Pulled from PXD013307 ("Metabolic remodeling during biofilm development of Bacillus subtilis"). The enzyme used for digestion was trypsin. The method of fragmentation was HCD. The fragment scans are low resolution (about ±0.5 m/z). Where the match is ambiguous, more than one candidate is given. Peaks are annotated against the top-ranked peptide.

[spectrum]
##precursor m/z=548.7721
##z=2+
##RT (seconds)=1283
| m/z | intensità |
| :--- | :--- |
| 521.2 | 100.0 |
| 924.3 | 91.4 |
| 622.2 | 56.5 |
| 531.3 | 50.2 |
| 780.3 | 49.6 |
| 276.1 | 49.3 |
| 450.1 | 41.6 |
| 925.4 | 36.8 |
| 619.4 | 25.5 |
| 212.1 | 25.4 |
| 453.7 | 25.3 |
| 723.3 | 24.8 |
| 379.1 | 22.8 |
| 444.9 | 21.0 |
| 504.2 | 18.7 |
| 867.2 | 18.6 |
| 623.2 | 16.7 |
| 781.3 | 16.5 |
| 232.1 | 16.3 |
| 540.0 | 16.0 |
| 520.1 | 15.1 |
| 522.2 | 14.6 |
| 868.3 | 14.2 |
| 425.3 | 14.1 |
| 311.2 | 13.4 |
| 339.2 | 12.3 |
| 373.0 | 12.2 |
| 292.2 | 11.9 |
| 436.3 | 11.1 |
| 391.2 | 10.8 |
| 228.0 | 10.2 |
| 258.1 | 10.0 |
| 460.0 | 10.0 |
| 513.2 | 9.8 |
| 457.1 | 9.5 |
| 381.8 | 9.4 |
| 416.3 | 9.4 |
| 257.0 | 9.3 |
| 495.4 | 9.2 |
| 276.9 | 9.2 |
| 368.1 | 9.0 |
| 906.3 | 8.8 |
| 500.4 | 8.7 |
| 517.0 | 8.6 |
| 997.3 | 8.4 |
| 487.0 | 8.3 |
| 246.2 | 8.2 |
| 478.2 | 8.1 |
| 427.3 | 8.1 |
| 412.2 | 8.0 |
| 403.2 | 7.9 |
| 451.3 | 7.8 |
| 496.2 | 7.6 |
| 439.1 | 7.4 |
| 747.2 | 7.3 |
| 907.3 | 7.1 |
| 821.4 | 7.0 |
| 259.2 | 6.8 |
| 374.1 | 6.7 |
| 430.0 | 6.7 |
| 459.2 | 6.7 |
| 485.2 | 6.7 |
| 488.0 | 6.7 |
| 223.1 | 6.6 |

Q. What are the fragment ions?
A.
m/z 521.2: y5
m/z 924.3: y10
m/z 622.2: y6
m/z 780.3: y8
m/z 450.1: y4
m/z 925.4: y10 isotope
m/z 723.3: y7
m/z 379.1: y3
m/z 504.2: y5-NH3 or y11-H2O++
m/z 867.2: y9
m/z 623.2: y6 isotope
m/z 781.3: y8 isotope
m/z 232.1: y2
m/z 522.2: y5 isotope
m/z 513.2: y11++
m/z 457.1: b6-H2O
m/z 906.3: y10-H2O
m/z 451.3: y4 isotope
m/z 374.1: b5

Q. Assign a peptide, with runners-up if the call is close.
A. ATGSGTTAAFGR
Match confidence: 99%